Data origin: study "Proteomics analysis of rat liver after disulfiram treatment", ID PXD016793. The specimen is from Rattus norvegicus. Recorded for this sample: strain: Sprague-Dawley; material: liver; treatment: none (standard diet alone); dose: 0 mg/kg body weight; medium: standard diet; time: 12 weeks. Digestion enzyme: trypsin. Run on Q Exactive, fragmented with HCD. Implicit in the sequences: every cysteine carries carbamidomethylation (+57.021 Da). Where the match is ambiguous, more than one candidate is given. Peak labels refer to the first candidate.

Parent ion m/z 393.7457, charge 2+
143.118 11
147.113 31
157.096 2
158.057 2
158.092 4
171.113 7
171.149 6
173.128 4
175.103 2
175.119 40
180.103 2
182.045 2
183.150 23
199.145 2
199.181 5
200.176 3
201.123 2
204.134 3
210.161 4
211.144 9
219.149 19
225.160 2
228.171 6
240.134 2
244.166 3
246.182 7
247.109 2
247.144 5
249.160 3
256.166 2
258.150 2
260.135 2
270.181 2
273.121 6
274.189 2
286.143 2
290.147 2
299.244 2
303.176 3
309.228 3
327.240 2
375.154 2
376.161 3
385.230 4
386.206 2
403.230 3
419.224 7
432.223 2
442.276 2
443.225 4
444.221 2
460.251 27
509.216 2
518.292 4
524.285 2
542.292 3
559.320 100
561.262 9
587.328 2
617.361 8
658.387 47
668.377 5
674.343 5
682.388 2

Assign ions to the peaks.
175.119 (y_1), 290.147 (y_2), 403.230 (y_3), 460.251 (y_4), 559.320 (y_5), 658.387 (y_6), 228.171 (b_2), 327.240 (b_3), 158.092 (y_1-NH3), 273.121 (y_2-NH3), 386.206 (y_3-NH3), 443.225 (y_4-NH3), 542.292 (y_5-NH3), 210.161 (b_2-H2O), 211.144 (b_2-NH3), 309.228 (b_3-H2O), 200.176 (a_2), 299.244 (a_3), 385.230 (parent-NH3^2), 157.096 (int(VG)), 171.149 (int(VV-CO)), 199.145 (int(VV)), 256.166 (int(VVG))

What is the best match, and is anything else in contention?
KVVGLDR
Assignment confidence: 0.99
Likely also present: AVVVSGAGK/2 at m/z 394.24, with 147.113 (y_1), 171.113 (b_2), 204.134 (y_2), 270.181 (b_3), 419.224 (y_5), 518.292 (y_6), 617.361 (y_7)